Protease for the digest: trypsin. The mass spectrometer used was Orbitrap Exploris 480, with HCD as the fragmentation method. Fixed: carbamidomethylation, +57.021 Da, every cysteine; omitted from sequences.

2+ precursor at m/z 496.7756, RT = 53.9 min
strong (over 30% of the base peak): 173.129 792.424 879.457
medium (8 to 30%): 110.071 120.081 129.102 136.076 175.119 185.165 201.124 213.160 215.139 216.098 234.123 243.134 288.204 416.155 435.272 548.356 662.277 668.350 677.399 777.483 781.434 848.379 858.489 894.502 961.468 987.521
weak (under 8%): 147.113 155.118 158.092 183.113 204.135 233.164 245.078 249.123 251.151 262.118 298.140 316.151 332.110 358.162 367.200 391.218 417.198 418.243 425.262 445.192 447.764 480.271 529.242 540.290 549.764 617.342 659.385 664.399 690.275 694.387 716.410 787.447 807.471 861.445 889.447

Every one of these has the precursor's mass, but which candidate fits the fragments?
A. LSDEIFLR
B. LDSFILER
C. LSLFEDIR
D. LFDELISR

Final answer: A, LSDEIFLR.

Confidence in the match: 0.99
Peak annotations:
- y7, 879.457
- y6, 792.424
- a2, 173.129
- y5, 677.399
- y4, 548.356
- b2, 201.124
- y3, 435.272
- immonium F, 120.081
- y1, 175.119
- int. EI-CO, 215.139
- int. EI, 243.134
- y2, 288.204
- y7-H2O, 861.445
- b4, 445.192
- int. DE, 245.078
- int. SDE, 332.110
- b3, 316.151
- b3-H2O, 298.140
- y3-NH3, 418.243
- b2-H2O, 183.113
- y1-NH3, 158.092
- a4, 417.198
- y5-H2O, 659.385
- int. DEI, 358.162